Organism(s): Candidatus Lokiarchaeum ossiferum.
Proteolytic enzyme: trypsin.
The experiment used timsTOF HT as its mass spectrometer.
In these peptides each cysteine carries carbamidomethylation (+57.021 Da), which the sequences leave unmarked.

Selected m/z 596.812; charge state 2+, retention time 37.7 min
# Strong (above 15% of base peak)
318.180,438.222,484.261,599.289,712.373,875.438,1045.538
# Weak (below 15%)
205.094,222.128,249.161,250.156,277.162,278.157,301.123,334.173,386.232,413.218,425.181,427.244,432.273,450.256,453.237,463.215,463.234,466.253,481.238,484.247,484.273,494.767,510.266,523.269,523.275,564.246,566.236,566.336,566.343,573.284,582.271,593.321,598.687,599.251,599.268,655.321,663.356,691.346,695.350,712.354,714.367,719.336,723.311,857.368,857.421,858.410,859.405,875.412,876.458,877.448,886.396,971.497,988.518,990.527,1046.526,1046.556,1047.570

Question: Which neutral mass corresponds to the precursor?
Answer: 1191.609 Da. Working: subtract the proton mass 1.00728 from the m/z, then multiply by 2.

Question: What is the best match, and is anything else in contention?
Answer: FGIYIDAHTR
Certainty: 0.99

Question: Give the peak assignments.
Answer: b2+ 205.094; b3+ 318.180; internal GIY 334.173; y3+ 413.218; y7++ 438.222; internal YIDA 463.215; b4-H2O+ 463.234; y4-H2O+ 466.253; b4+ 481.238; y4+ 484.261; y8++ 494.767; y9++ 523.275; y5-NH3+ 582.271; y5+ 599.289; b6-H2O+ 691.346; y6-NH3+ 695.350; y6+ 712.373; y7-H2O+ 857.421; y7-NH3+ 858.410; y7+ 875.438; y8-NH3+ 971.497; y8+ 988.518; y9+ 1045.538

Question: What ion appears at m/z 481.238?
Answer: m/z 481.238 is due to b4+, that is, the first 4 residues (FGIY), charge 1+.